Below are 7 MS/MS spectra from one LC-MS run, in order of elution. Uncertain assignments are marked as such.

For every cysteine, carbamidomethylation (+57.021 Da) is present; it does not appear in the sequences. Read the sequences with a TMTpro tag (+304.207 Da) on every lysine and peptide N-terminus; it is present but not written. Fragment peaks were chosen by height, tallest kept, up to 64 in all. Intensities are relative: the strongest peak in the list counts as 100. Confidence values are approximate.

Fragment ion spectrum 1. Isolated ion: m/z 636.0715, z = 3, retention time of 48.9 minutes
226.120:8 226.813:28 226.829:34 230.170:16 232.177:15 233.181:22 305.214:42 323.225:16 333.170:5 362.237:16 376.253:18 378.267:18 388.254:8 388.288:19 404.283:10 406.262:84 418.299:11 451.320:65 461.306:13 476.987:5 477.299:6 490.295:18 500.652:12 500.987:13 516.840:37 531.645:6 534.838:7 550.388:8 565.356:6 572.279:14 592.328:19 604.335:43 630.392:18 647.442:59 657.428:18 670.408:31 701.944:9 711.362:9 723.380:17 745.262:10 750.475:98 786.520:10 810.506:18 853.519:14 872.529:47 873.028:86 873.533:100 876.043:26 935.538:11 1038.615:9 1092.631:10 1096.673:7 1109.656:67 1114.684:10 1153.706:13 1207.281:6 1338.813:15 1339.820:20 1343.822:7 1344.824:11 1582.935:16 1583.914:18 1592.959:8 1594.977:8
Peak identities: 305.214: tag ion; 378.267: a1; 406.262: b1; 451.320: y1; 500.652: y8+++; 500.987: y8+++ iso1; 516.840: b4++; 550.388: y2; 565.356: b5++; 647.442: y3; 701.944: y7++; 750.475: y8++; 873.533: y5
Proposed peptides:
* TPPKPEPVK selected as M+1 (confidence 99%)
Taxon: Bdellovibrio bacteriovorus

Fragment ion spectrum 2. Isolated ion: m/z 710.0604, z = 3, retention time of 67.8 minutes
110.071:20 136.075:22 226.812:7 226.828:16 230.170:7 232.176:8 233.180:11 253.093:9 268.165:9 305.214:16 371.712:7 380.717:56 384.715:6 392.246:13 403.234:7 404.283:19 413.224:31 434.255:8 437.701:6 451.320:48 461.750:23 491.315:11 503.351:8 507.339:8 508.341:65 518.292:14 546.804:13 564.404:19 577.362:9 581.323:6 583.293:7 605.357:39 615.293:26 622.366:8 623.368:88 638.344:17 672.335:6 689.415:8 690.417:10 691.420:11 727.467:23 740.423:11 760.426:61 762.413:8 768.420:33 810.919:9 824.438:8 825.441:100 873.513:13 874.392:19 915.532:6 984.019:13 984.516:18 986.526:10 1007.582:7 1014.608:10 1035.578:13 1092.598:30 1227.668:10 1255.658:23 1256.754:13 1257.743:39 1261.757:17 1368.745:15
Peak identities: 110.071: immonium H; 136.075: immonium Y; 253.093: int HN[+0.9840]; 268.165: int GPL; 305.214: tag ion; 380.717: y4++; 392.246: b1; 451.320: y1; 491.315: b2; 508.341: y2; 577.362: a3; 605.357: b3; 623.368: y3; 740.423: a4; 760.426: y4; 762.413: y11++; 768.420: b4; 810.919: b12++; 825.441: b5; 873.513: y5; 1007.582: a7; 1035.578: b7; 1092.598: b8; 1227.668: a9; 1255.658: b9; 1368.745: b10
Proposed peptides:
* SVNYGPLGYIHN[+0.9840]GK (confidence 99%)

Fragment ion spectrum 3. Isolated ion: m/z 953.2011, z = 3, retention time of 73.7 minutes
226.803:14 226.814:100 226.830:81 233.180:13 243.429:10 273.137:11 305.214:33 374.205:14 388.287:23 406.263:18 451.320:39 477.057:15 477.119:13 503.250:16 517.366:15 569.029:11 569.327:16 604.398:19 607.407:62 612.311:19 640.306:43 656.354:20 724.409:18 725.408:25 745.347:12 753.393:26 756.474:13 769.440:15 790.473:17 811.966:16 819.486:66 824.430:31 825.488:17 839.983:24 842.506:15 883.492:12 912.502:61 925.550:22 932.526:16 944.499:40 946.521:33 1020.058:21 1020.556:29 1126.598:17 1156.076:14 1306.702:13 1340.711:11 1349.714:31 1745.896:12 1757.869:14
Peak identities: 305.214: tag ion; 406.263: b1; 451.320: y1; 569.327: b2; 607.407: y3; 656.354: b3; 756.474: y8++; 769.440: b4; 819.486: y5; 883.492: b5; 946.521: b11++; 1020.058: b12++; 1020.556: b12++ iso1
Proposed peptides:
* TYSINEGNYIKFPN[+0.9840]GVK (confidence 90%)

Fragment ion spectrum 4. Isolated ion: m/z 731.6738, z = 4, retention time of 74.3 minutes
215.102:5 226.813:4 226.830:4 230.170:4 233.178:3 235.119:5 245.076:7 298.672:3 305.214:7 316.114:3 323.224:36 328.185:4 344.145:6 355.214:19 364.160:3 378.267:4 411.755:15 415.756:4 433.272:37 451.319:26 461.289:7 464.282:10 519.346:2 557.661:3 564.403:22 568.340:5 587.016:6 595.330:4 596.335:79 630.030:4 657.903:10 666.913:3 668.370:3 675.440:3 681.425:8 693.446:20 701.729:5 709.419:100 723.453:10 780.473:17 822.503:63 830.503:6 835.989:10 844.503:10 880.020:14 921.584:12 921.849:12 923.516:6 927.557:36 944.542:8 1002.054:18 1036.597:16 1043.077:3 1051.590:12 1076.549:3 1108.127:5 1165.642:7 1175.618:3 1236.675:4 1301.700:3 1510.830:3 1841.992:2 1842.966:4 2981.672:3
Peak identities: 305.214: tag ion; 355.214: b3++; 411.755: b4++; 433.272: y5++; 451.319: y1; 564.403: y2; 675.440: y3-H2O; 681.425: a3; 693.446: y3; 709.419: b3; 822.503: b4; 1043.077: y15-NH3++; 1051.590: y15++; 1108.127: y16++; 1236.675: y18++
Proposed peptides:
* FTRIDRLPPYVFNITAELK and a sodium ion in place of a proton (+21.982 Da), position not fixed by the fragments (confidence 40%)

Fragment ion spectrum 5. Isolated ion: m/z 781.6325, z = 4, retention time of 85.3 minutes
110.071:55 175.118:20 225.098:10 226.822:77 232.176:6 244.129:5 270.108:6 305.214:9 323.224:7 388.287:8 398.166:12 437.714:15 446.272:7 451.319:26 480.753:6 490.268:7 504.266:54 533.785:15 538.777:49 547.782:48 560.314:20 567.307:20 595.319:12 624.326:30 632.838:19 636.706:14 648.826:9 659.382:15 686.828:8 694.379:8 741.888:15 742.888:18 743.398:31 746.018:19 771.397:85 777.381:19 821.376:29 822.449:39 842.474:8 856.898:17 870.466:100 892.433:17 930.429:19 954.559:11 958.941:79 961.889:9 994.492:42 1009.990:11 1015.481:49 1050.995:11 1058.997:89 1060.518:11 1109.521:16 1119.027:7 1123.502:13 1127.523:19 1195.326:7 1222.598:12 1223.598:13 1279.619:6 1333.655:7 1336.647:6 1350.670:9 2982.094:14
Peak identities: 110.071: immonium H; 175.118: y1; 225.098: int HS; 305.214: tag ion; 446.272: y4; 504.266: b6++; 538.777: b7-H2O++; 547.782: b7++; 560.314: y5; 567.307: b2; 595.319: b8-H2O++; 624.326: b3; 632.838: b9++; 659.382: y6; 741.888: b11++; 771.397: b4; 777.381: precursor-NH3++++; 821.376: y15++; 822.449: y7; 842.474: a5; 856.898: y16++; 870.466: b5; 930.429: y17++; 958.941: y18++; 994.492: y9; 1015.481: y19++; 1058.997: y20++; 1109.521: y10; 1127.523: y21++; 1222.598: y11; 1223.598: y11 iso1; 1350.670: y12
Proposed peptides:
* FDGFVHSIGFAPGDQLDGDYVNAVTR plus a sodium ion in place of a proton (+21.982 Da), site not determined (confidence 90%)

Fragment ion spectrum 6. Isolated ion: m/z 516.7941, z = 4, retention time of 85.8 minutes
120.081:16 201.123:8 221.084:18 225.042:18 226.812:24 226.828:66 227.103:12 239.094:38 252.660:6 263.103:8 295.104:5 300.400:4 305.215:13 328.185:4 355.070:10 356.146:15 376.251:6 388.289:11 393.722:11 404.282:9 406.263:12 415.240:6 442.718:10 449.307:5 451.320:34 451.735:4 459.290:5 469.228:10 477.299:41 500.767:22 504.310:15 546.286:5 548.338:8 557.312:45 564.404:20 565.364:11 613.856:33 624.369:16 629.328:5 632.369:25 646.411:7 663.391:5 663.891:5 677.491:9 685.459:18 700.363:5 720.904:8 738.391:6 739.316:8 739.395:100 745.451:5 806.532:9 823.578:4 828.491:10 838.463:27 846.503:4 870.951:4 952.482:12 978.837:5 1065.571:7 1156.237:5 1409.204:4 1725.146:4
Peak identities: 120.081: immonium F; 263.103: int FD; 305.215: tag ion; 328.185: int DVI; 406.263: b1; 449.307: a2; 451.320: y1; 459.290: b2-H2O; 477.299: b2; 500.767: y7++; 548.338: y2-NH3; 557.312: y8++; 565.364: y2; 613.856: y9++; 624.369: b3; 663.391: y10++; 663.891: y10++ iso1; 720.904: y11++; 739.395: b4; 838.463: b5
Proposed peptides:
* TAFDVILVDAGANK with a sodium ion in place of a proton (+21.982 Da) (unlocalised) (confidence 90%)
Taxon: Bdellovibrio bacteriovorus

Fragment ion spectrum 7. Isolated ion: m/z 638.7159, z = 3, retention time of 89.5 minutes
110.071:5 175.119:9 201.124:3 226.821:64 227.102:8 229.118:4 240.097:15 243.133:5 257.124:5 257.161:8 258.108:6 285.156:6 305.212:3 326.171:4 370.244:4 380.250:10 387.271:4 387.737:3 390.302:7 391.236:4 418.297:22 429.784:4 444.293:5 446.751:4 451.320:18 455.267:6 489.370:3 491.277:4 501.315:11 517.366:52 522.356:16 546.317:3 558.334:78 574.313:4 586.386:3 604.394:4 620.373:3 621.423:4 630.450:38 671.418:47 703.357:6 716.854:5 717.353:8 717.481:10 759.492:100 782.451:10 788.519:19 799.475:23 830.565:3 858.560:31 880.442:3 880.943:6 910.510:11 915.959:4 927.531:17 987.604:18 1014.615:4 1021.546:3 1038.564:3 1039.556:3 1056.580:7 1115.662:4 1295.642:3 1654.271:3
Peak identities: 175.119: y1; 201.124: int EV-CO; 229.118: int EV; 243.133: int LE; 257.124: int QQ; 257.161: y2-NH3; 258.108: int Q[+0.9840]Q; 285.156: int LGGG; 305.212: tag ion; 370.244: y3-NH3; 387.271: y3; 390.302: a1; 418.297: b1; 444.293: y4; 489.370: a2; 501.315: y5; 517.366: b2; 558.334: y6; 630.450: b3; 671.418: y7; 759.492: b4; 782.451: y8-NH3; 799.475: y8; 830.565: a5; 858.560: b5; 910.510: y9-NH3; 927.531: y9; 987.604: b6; 1039.556: y10-NH3; 1056.580: y10; 1115.662: b7
Proposed peptides:
* LVLEVQ[+0.9840]QQLGGGIVR (confidence 99%)

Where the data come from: Protease for the digest: trypsin. The spectra were recorded on Orbitrap Fusion Lumos.